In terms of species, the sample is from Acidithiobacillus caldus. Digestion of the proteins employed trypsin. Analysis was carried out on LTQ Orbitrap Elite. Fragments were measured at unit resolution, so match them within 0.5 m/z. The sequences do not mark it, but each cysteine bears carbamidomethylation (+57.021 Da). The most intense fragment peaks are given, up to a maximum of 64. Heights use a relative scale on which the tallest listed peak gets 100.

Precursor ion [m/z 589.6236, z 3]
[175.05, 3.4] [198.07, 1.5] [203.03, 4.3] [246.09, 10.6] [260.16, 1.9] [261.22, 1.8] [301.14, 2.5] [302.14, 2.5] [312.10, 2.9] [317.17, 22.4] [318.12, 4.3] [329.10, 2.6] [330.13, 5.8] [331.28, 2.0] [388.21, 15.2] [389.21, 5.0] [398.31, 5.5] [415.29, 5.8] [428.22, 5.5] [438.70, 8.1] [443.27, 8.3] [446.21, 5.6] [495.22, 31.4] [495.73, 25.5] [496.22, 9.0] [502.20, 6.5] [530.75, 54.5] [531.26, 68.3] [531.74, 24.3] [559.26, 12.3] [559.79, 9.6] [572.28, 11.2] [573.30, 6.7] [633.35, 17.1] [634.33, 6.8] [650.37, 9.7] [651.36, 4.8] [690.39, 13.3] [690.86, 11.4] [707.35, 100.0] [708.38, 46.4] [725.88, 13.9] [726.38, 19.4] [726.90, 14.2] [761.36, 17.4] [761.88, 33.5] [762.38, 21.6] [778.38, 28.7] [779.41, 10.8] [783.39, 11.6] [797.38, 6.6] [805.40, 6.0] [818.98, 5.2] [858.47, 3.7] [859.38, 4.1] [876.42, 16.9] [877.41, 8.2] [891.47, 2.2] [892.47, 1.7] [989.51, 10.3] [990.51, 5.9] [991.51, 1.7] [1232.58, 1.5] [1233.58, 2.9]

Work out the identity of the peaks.
317.17 y3 | 388.21 y4 | 650.37 y6 | 707.35 y7 | 778.38 y8 | 891.47 y9 | 446.21 y9++ | 783.39 y16++ | 203.03 b2 | 502.20 b5 | 805.40 b8 | 876.42 b9 | 438.70 b9++ | 989.51 b10 | 495.22 b10++ | 531.26 b11++ | 1232.58 b13 | 725.88 b15++ | 858.47 b9-H2O | 246.09 y2 or a3 | 633.35 b6 or y13++ | 761.36 b16++ or y8-NH3 | 651.36 y6 13C | 708.38 y7 13C | 779.41 y8 13C | 877.41 b9 13C | 990.51 b10 13C

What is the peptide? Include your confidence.
AMADLMTAALAGDFAAAR [0.99]

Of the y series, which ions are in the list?
y3, y4, y6, y7, y8, y9 and y16.

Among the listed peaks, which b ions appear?
b2, b5, b8, b9, b10, b11, b13 and b15.